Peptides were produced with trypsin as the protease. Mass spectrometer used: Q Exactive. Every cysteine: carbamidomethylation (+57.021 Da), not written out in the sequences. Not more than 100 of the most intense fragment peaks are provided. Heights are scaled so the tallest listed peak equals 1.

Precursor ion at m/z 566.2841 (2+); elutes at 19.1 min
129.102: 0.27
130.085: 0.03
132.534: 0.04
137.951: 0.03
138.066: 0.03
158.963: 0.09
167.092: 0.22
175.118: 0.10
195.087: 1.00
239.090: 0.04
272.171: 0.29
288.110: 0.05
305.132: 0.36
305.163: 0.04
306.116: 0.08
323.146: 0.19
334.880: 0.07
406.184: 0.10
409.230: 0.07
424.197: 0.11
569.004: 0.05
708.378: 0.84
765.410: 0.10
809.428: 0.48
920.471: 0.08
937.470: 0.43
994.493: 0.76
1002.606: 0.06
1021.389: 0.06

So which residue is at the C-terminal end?
Arginine (R)

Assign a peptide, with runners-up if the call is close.
* HGQTPTTHPR	almost certain

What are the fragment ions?
175.118 is y1, 272.171 is y2, 409.230 is y3, 708.378 is y6, 809.428 is y7, 937.470 is y8, 994.493 is y9, 195.087 is b2, 323.146 is b3, 424.197 is b4, 920.471 is y8-NH3, 305.132 is b3-H2O, 306.116 is b3-NH3, 406.184 is b4-H2O, 167.092 is a2

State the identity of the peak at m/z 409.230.
The annotation at m/z 409.230 is y3, which stands for the last 3 residues (HPR), charge 1+.

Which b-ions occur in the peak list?
b2, b3 and b4.

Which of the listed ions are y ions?
y1, y2, y3, y6, y7, y8 and y9.